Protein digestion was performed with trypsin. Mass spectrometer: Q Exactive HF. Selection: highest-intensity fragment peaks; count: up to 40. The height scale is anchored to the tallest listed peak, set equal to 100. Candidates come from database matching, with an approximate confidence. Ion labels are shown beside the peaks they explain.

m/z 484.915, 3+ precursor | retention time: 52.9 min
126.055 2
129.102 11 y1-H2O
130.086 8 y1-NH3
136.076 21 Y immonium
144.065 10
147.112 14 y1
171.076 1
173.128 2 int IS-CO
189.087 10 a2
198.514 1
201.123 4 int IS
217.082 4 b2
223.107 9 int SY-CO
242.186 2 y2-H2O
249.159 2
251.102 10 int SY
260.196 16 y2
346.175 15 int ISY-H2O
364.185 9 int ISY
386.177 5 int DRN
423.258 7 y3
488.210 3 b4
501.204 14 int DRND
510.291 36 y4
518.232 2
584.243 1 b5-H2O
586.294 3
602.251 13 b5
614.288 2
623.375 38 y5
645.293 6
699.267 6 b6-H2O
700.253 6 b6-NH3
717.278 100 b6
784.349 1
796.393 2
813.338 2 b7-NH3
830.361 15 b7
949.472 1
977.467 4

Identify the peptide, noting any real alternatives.
DTDRNDIISYLK (prob. 99%)